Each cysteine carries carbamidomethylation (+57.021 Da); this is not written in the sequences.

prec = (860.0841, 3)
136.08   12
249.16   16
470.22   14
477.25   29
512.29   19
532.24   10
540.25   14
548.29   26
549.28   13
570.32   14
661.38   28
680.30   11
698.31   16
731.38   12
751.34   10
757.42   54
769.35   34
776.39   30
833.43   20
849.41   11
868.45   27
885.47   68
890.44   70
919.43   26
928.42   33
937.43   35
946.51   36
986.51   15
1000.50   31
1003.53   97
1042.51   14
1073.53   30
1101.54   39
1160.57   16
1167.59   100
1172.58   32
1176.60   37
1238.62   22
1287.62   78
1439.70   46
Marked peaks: y5+ (757.42), y6+ +Q (885.47), y7+ +D (1000.50), y8+ +T (1101.54), y9+ +A (1172.58), y10+ +D (1287.62), b7+ (540.25), b9+ +AS (698.31), b10+ +A (769.35), b12+ +PA (937.43), y6-NH3+ (868.45), b9-H2O+ (680.30), b10-H2O+ (751.34), b12-H2O+ (919.43), internal-PWW (470.22)
Proposed peptide: APAGDGAASAPAPASVDATDQPWWLR (high, 90%)
Molecular formula: C114H168N32O37; Calculated mass: 2577.2248 Da; Matched intensity: 39%; Cleavages seen: 10 of 25; Neutral mass: 2577.230 Da

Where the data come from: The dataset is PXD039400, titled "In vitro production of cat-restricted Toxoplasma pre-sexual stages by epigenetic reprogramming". Organisms in this study: Homo sapiens and Toxoplasma gondii RH. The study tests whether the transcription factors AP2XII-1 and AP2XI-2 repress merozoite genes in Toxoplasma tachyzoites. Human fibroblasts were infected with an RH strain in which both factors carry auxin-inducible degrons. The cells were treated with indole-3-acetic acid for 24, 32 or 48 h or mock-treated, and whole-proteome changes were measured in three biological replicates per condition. Conditions of this sample: strain: RH AP2XII-1 mAID / AP2XI-2 mAID; material: infected human foreskin fibroblast cells; genotype: AP2XII-1 and AP2XI-2 conditional double knockdown (auxin-inducible degron); treatment: indole-3-acetic acid (AP2 depletion); time: 48 h; medium: DMEM with 10% fetal bovine serum. The proteins underwent trypsin digestion. The data come from Q Exactive HF.